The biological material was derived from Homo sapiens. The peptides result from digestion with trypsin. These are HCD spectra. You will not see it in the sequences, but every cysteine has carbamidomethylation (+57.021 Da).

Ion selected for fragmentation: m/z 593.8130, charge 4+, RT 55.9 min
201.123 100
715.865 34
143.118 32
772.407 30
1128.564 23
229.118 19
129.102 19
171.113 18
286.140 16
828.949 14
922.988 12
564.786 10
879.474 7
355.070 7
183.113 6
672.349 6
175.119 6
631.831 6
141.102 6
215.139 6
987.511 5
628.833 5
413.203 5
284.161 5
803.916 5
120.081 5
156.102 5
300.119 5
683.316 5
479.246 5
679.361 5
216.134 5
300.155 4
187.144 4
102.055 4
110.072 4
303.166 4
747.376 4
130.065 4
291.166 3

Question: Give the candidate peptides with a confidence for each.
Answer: DLGLESTLISSKPQSHSLSTSGK
Conf.: confident, 99%

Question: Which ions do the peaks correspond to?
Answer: Imm-E (102.06), Imm-H (110.07), y1-H2O (129.10), int LG-CO (143.12), int LG (171.11), int TL-CO (187.14), a2 (201.12), int TL (215.14), int SK (216.13), b2 (229.12), b3 (286.14), y3 (291.17), int GLE (300.16), int SSK (303.17), y5 (479.25), y11++ (564.79), y12++ (628.83), y13++ (672.35), y7 (679.36), y14++ (715.87), y15++ (772.41), y16++ (828.95), y17++ (879.47), y18++ (922.99), y19++ (987.51), y11 (1128.56)

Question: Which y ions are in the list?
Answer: y3, y5, y7, y11, y12, y13, y14, y15, y16, y17, y18 and y19.

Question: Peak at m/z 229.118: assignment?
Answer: For m/z 229.118, the assignment is b2: the first 2 residues (DL), charge 1+.

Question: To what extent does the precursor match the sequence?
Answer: Since the calculated m/z is 593.8130, the error works out to -0.1 ppm.